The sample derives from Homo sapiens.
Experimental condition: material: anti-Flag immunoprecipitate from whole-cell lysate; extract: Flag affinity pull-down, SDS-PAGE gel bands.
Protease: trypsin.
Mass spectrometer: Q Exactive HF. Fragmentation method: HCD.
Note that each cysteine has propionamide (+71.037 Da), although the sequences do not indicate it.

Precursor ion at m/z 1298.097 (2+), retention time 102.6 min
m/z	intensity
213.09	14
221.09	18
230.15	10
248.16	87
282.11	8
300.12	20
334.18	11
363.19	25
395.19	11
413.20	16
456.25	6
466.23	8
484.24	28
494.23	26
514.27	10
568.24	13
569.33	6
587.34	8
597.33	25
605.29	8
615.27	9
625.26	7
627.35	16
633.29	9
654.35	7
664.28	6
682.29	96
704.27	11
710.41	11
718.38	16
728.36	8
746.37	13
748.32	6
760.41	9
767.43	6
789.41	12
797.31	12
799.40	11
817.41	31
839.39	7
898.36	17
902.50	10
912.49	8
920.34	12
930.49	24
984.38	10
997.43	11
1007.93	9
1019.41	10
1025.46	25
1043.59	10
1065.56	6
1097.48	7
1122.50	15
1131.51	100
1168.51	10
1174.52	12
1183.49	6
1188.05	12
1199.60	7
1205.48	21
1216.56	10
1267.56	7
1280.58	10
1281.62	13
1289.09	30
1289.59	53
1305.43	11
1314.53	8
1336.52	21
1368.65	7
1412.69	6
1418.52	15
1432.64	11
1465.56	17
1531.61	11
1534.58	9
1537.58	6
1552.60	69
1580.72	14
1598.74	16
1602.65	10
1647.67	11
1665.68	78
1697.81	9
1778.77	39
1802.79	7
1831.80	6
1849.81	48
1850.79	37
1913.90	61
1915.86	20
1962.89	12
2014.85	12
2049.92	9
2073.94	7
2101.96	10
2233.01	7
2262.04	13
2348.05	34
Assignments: y2 at 248.16 | y3 at 363.19 | y4 at 494.23 | y5 at 625.26 | y6 at 682.29 | y7 at 797.31 | y8 at 898.36 | y9 at 997.43 | y11 at 1183.49 | y12 at 1314.53 | y13 at 1465.56 | y14 at 1552.60 | y15 at 1665.68 | y16 at 1778.77 | y17 at 1849.81 | y18 at 1962.89 | y19 at 2049.92 | y19^2 at 1025.46 | y21^2 at 1131.51 | y22^2 at 1188.05 | y23^2 at 1216.56 | b2 at 221.09 | b3 at 334.18 | b6 at 633.29 | b7 at 746.37 | b8 at 817.41 | b9 at 930.49 | b10 at 1043.59 | b12 at 1281.62 | b13 at 1412.69 | b15 at 1598.74 | b16 at 1697.81 | b18 at 1913.90 | b20 at 2101.96 | b21 at 2233.01 | y2-18 at 230.15 | y6-18 at 664.28 | y14-18 at 1534.58 | y15-18 at 1647.67 | y17-18 at 1831.80 | y21-18^2 at 1122.50 | b6-18 at 615.27 | b7-18 at 728.36 | b8-18 at 799.40 | b9-18 at 912.49 | b15-18 at 1580.72 | a6 at 605.29 | a7 at 718.38 | a8 at 789.41 | a9 at 902.50 | a20 at 2073.94 | prec-18^2 at 1289.09 | prec-17^2 at 1289.59 | int(PD) at 213.09 | int(PDS-18) at 282.11 | int(PDS) at 300.12 | int(LPDS) at 413.20 | int(PDSLA) at 484.24 | int(PDSLAI) at 597.33
Proposed peptides:
* YGLPDSLAILSEMGEVTDGMMDTK with a sodium ion in place of a proton (+21.982 Da) (unlocalised) | 0.90
Protein: PAT complex subunit CCDC47 (CCDC47, Q96A33); Protein positions: 293-316; Organism: Homo sapiens; Observed mass: 2594.179 Da